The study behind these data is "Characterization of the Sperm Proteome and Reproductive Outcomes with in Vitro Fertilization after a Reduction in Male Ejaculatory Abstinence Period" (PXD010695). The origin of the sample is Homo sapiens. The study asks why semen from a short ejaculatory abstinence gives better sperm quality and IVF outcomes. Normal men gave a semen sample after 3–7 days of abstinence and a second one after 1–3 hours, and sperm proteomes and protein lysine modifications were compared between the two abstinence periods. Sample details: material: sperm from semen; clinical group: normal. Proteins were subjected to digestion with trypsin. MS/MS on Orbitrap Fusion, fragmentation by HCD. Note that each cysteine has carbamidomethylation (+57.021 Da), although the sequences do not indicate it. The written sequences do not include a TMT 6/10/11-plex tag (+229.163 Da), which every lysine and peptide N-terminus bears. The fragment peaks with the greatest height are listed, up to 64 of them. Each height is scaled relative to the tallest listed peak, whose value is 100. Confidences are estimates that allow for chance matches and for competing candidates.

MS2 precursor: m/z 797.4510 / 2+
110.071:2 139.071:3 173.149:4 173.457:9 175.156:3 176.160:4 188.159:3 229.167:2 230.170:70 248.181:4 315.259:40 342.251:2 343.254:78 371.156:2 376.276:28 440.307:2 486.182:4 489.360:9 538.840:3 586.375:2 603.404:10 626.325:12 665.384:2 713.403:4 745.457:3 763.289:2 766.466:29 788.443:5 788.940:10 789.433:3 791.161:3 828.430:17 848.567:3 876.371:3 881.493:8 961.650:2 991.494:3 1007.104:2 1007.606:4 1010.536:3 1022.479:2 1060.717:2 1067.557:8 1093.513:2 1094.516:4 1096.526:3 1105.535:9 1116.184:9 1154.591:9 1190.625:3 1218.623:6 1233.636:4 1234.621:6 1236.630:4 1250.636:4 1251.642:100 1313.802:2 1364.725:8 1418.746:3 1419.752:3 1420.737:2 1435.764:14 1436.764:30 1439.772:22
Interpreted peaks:
y9 1251.642
b1 343.254
intact tag 230.170
a1 315.259
y4 766.466
y1 376.276
b6 828.430
y9 2+ 626.325
y3 603.404
precursor-NH3 2+ 788.940
y2 489.360
y8 1154.591
b8 1105.535
y5 881.493
y7 1067.557
y9-NH3 1234.621
b9 1218.623
precursor-H2O 2+ 788.443
internal PSGED 486.182
y9-H2O 1233.636
b5 713.403
y6 1010.536
a9 1190.625
b7 991.494
y3-NH3 586.375
b2 440.307
internal PSGE 371.156
Proposed peptide: LPSGEDYNLK, 0.99
Modifications: only the fixed ones
Formula: C66[13C]8H118N14[15N]2O22
Theoretical neutral mass: 1592.8816 Da
Share of listed intensity explained: 73%
Cleavages seen: 9 of 9
Protein: Protein SGT1 homolog (SUGT1, Q9Y2Z0)
Location: 212-221
Taxon: Homo sapiens
Neutral mass: 1592.887 Da
Stretches of unproven order: none